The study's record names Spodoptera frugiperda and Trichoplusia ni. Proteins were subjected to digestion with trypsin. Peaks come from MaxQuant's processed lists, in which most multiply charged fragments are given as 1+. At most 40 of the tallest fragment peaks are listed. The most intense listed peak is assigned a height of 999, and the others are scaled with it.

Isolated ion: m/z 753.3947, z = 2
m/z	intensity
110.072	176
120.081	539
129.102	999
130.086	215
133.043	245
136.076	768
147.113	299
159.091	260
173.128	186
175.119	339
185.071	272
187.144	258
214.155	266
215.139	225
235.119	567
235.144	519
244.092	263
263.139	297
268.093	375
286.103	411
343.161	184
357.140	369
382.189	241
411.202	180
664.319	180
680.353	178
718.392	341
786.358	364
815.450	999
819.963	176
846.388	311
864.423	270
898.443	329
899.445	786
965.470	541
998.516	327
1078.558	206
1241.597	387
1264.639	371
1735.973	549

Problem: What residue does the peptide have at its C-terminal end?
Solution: It is arginine (R).

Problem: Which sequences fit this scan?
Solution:
- QLWITSLSEC(+57.02)LR, 99%

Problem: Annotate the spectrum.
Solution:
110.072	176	?
120.081	539	?
129.102	999	?
130.086	215	?
133.043	245	C(cam) immonium
136.076	768	?
147.113	299	?
159.091	260	W immonium
173.128	186	?
175.119	339	y1
185.071	272	?
187.144	258	?
214.155	266	a2
215.139	225	?
235.119	567	?
235.144	519	?
244.092	263	?
263.139	297	?
268.093	375	?
286.103	411	?
343.161	184	?
357.140	369	?
382.189	241	?
411.202	180	b3-NH3
664.319	180	y5
680.353	178	y11-H2O^2+
718.392	341	?
786.358	364	?
815.450	999	?
819.963	176	?
846.388	311	?
864.423	270	y7
898.443	329	?
899.445	786	?
965.470	541	y8
998.516	327	?
1078.558	206	y9
1241.597	387	?
1264.639	371	y10
1735.973	549	?

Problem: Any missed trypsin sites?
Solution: Zero missed sites.